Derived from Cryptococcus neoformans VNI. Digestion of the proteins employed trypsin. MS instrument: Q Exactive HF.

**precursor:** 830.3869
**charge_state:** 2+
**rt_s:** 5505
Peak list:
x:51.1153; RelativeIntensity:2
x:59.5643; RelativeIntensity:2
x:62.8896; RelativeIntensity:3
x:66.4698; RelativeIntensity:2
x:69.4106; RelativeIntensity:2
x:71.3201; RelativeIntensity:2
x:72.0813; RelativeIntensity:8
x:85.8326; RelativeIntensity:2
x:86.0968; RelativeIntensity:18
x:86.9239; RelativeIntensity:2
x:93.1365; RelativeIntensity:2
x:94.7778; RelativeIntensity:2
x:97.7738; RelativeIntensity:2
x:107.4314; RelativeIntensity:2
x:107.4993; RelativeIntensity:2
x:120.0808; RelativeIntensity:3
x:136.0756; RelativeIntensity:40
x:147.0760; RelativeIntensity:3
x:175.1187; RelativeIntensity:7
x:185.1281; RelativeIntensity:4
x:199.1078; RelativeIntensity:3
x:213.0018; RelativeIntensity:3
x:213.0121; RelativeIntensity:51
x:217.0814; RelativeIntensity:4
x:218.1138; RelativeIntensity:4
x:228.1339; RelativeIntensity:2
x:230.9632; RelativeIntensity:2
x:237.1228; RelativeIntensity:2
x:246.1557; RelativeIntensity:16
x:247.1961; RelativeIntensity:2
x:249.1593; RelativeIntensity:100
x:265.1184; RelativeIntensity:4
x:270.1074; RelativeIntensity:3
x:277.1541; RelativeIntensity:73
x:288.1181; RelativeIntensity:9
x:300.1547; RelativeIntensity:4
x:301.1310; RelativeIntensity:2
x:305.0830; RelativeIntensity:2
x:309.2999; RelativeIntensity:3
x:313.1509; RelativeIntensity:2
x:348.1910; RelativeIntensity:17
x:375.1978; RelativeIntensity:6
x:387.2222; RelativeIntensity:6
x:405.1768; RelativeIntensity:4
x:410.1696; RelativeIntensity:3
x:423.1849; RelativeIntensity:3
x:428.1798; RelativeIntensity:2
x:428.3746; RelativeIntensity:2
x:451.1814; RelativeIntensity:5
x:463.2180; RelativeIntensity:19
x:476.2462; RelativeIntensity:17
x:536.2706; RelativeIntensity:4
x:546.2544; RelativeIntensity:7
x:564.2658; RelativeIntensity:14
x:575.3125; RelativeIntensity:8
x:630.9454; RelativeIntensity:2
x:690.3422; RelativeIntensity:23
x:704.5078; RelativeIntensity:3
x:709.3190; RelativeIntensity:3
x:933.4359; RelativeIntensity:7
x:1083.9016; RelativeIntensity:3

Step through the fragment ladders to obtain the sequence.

The precursor appears at m/z 830.3869 with charge 2+; its neutral mass is 1658.759 Da.

Start at 19.018 (water plus a proton) and follow the y series from the C-terminus:
y1 175.1187: +156.1009 = R
y2 246.1557: +71.0370 = A
y3 375.1978: +129.0421 = E
y4 476.2462: +101.0484 = T
y5 575.3125: +99.0663 = V
y6 690.3422: +115.0297 = D
y8 933.4359: +243.0937 = a gap (could be D + Q, or E + N, or G + W, in either order)
From the last y ion to the intact peptide (MH+): 726.33 = a gap (residues unknown)

b series (read from the N-terminus; start 1.007, a proton):
b2 277.1541: +276.1468 = a gap (could be L/I + Y, in either order)
b3 348.1910: +71.0369 = A
b4 463.2180: +115.0270 = D
b5 564.2658: +101.0478 = T

Given the precursor mass, the b ion at 564.2658 and the y ion at 933.4359 break bonds that are 163.07 apart: Y

These steps get as far as [gap 276.1468]ADTY[gap 243.0937]DVTEAR, leaving the gaps open.

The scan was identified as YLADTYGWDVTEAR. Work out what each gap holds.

276.1468 Da is YL, whose residues add up to 276.147.
243.0937 Da is GW, whose residues add up to 243.101.
The whole peptide comes to 1658.758 Da, against 1658.759 measured.

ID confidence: high, 99%
Peak assignments: Imm-V (72.0813), Imm-L/I (86.0968), Imm-Y (136.0756), y1 (175.1187), internal-LA (185.1281), internal-DT (217.0814), internal-TY-CO (237.1228), y2 (246.1557), a2 (249.1593), internal-TY (265.1184), internal-ADT-H2O (270.1074), b2 (277.1541), internal-ADT (288.1181), internal-LAD (300.1547), b3 (348.1910), y3 (375.1978), internal-ADTY (451.1814), b4 (463.2180), y4 (476.2462), a5 (536.2706), b5-H2O (546.2544), b5 (564.2658), y5 (575.3125), y6 (690.3422), b6-H2O (709.3190), y8 (933.4359)